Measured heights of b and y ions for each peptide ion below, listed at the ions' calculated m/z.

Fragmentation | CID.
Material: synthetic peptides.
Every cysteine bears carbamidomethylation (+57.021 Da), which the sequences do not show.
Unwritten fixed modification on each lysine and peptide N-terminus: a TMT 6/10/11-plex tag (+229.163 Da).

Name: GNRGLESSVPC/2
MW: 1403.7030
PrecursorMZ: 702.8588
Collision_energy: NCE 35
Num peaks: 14
276.101 71 y2
375.170 2 y3
428.746 12 b6²⁺
472.262 4 b7²⁺
502.745 1 y9²⁺
515.778 49 b8²⁺
557.336 7 b3
565.312 85 b9²⁺
614.357 27 b4
727.441 3 b5
856.484 8 b6
943.516 2 b7
1030.548 10 b8
1129.616 100 b9

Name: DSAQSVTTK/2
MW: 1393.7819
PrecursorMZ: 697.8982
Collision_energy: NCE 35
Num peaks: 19
339.223 6 y4²⁺
345.197 71 b1
376.276 65 y1
382.739 4 y5²⁺
432.229 37 b2
477.323 49 y2
503.266 32 b3
525.803 13 y8²⁺
578.371 100 y3
631.325 82 b4
677.440 78 y4
718.357 48 b5
764.472 62 y5
817.425 52 b6
892.530 40 y6
918.473 32 b7
963.567 37 y7
1019.521 15 b8
1050.599 78 y8

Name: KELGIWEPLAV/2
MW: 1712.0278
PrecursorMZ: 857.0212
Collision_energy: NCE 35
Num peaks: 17
399.260 13 y4
500.334 7 b5²⁺
528.303 2 y5
587.428 2 b1
593.373 11 b6²⁺
657.895 93 b7²⁺
706.421 32 b8²⁺
714.382 2 y6
716.471 3 b2
762.963 80 b9²⁺
798.482 100 b10²⁺
829.555 4 b3
886.576 3 b4
997.572 1 y9
999.660 15 b5
1185.740 13 b6
1314.782 55 b7